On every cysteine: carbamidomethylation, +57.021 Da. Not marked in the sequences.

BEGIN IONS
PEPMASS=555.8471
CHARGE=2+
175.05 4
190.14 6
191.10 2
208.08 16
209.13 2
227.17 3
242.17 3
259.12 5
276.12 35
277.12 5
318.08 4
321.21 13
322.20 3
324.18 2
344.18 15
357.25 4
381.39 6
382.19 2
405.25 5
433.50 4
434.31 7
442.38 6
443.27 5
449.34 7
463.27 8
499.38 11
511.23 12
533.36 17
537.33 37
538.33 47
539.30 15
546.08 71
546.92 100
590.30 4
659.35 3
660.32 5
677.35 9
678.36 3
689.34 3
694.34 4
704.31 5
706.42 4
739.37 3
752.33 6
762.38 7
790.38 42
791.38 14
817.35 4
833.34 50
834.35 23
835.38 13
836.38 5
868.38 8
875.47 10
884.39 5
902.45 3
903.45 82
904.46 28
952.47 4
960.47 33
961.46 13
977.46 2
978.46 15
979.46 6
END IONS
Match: LR[+6.0201]EQGSLLGK[+4.0251]
Probability: 99%
Mods: a heavy SILAC label on R2 and a SILAC label on K10
Formula: C41[13C]6H81[2H]4N15O15
Precursor error: -0.5 ppm
Matched intensity: 55%
Bond coverage: 9 of 9
From protein: Multifunctional protein CAD (CAD, P27708)
Organism: Homo sapiens
Observed mass: 1109.680 Da
Residues whose order the peaks leave open: none
Interpreted peaks:
- y2-H2O, 190.14
- y2, 208.08
- b2-NH3, 259.12
- b2, 276.12
- y3, 321.21
- b3, 405.25
- y4, 434.31
- y9++, 499.38
- b4, 533.36
- parent-H2O++, 546.92
- b5, 590.30
- b6-H2O, 659.35
- b6-NH3, 660.32
- b6, 677.35
- b6 iso1, 678.36
- y7-NH3, 689.34
- y7, 706.42
- a7, 762.38
- b7, 790.38
- b7 iso1, 791.38
- y8-H2O, 817.35
- y8, 835.38
- y8 iso1, 836.38
- a8, 875.47
- b8, 903.45
- b8 iso1, 904.46
- b9, 960.47
- b9 iso1, 961.46

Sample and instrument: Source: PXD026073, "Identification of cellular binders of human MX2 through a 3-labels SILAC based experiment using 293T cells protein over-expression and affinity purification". Species sampled: Homo sapiens. Conditions of this sample: strain: 293T; material: cell lysate; extract: streptavidin affinity purification. The proteins had been digested by trypsin. Mass spectrometer: LTQ Orbitrap Velos. Expect fragment mass errors of up to 0.5 m/z.